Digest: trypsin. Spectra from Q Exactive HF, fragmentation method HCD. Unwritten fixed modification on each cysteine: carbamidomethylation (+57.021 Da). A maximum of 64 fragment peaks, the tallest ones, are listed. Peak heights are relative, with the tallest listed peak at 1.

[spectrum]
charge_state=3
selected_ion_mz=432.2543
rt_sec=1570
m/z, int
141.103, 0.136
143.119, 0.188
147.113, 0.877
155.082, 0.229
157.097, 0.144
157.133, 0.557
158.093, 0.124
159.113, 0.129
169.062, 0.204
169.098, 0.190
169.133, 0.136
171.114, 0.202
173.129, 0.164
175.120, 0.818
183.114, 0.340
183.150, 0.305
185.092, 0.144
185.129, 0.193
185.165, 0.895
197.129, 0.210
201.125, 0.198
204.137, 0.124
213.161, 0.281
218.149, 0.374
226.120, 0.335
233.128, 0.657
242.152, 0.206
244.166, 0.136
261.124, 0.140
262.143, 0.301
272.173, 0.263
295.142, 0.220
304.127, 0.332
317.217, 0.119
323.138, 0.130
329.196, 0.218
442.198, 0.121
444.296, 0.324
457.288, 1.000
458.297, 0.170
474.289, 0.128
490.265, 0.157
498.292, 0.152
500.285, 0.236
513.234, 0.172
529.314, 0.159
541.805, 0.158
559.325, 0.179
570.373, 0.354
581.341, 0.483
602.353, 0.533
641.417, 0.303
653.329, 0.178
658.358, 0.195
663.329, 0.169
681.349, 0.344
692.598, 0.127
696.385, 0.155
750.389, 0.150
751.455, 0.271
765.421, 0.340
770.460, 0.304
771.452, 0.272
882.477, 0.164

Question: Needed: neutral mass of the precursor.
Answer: Subtract 1.00728 from the m/z and multiply the result by 3: 1293.741 Da.

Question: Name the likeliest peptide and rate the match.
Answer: IVSPQEALPGRK [very strong, 99%]

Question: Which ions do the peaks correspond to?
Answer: 147.113 -> y(1); 457.288 -> y(4); 570.373 -> y(5); 641.417 -> y(6); 770.460 -> y(7); 498.292 -> y(9)++; 541.805 -> y(10)++; 213.161 -> b(2); 185.165 -> a(2); 442.198 -> int(SPQE)